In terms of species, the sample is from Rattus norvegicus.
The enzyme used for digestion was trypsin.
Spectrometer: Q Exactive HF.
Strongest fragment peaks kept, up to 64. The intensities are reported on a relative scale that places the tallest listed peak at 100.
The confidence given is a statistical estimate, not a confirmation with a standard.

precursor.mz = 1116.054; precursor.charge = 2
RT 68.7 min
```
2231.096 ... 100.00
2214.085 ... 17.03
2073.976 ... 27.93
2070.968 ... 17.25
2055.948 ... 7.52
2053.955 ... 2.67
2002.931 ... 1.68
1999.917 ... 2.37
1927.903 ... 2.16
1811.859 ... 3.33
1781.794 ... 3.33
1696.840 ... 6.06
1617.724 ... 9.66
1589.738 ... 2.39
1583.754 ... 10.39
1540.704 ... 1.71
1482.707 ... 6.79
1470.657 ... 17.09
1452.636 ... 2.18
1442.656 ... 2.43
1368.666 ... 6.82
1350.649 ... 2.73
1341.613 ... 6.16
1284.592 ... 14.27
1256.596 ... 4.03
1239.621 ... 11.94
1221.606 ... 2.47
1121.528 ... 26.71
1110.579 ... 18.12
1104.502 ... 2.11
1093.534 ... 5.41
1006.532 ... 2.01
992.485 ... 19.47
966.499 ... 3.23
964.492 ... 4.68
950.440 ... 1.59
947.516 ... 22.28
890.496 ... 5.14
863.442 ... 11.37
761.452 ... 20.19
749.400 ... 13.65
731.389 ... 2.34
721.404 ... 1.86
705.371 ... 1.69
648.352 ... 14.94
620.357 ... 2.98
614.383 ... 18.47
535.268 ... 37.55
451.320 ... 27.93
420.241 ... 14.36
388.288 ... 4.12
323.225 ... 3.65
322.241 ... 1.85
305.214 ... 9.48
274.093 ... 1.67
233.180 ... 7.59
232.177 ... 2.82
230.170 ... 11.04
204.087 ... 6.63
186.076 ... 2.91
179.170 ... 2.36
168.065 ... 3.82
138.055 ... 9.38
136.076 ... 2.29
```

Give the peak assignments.
451.320: y1
614.383: y2
761.452: y3
890.496: y4
947.516: y5
1110.579: y6
1239.621: y7
1368.666: y8
1482.707: y9
1583.754: y10
1696.840: y11
1811.859: y12
420.241: b1
535.268: b2
648.352: b3
749.400: b4
863.442: b5
992.485: b6
1121.528: b7
1284.592: b8
1341.613: b9
1470.657: b10
1617.724: b11
1221.606: y7-H2O
1350.649: y8-H2O
731.389: b4-H2O
1104.502: b7-NH3
1452.636: b10-H2O
620.357: a3
721.404: a4
964.492: a6
1093.534: a7
1256.596: a8
1442.656: a10
1589.738: a11
2231.096: parent
136.076: immonium Y
305.214: intact tag

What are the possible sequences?
[TMTpro]-DDITNEEYGEFYK[TMTpro]
Reliability: 99%